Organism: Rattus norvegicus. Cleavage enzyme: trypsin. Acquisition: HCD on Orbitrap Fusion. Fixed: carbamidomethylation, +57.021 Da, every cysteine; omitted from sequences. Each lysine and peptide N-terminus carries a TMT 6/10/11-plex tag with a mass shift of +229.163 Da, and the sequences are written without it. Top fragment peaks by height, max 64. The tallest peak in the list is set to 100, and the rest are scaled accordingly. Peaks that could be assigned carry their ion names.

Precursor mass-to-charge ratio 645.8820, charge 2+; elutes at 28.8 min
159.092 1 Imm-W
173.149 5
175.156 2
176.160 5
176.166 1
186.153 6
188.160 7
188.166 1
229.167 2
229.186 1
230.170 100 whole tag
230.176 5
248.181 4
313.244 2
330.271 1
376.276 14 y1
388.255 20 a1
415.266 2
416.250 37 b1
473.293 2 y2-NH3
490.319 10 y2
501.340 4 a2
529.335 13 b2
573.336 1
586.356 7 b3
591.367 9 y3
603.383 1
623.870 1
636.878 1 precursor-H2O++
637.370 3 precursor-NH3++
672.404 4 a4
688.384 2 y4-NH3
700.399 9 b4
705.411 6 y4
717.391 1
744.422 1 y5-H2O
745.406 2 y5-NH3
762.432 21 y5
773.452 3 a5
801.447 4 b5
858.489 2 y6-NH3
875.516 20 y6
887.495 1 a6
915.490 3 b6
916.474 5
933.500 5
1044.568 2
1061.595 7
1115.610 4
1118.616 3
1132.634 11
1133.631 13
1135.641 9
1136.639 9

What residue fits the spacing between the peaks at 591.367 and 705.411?
The separation is 114.044, consistent with asparagine (N) at residue mass 114.043.

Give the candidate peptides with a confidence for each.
{"WLGNTNK": 0.99}

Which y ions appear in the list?
y1, y2, y3, y4, y5 and y6.